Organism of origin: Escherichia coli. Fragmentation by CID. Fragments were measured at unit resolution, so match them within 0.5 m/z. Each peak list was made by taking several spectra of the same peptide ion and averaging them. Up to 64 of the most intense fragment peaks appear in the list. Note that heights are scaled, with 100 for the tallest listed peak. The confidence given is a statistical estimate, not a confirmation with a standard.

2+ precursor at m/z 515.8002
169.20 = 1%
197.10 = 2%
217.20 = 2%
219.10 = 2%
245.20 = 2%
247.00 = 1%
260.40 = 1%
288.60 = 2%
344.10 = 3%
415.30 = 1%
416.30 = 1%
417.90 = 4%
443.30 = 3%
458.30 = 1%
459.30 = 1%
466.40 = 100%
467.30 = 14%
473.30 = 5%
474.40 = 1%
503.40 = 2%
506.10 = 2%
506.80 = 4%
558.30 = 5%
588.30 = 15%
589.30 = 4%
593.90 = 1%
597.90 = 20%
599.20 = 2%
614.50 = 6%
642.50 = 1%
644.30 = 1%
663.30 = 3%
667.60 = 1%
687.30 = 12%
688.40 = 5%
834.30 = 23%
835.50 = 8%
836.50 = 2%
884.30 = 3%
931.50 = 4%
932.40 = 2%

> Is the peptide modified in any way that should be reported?
No modifications to list.

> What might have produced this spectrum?
VPFVDGGVIK, probability 99%

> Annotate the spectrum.
466.40 y9^2, 834.30 y8, 588.30 y6, 687.30 y7, 473.30 y5, 688.40 y7 isotope, 558.30 b5, 506.80 parent-H2O^2, 931.50 y9, 417.90 y8^2, 589.30 y6 isotope, 344.10 b3, 884.30 b9, 443.30 b4, 932.40 y9 isotope, 197.10 b2, 474.40 y5 isotope

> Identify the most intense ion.
Peak m/z 466.40 -> y9^2: the last 9 residues (PFVDGGVIK), charge 2+.

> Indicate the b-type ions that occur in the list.
b2, b3, b4, b5 and b9.

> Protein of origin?
Large ribosomal subunit protein bL21 (rplU, P0AG48), residues 51 to 60.

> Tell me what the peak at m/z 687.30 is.
The m/z 687.30 peak is y7, meaning the last 7 residues (VDGGVIK), charge 1+.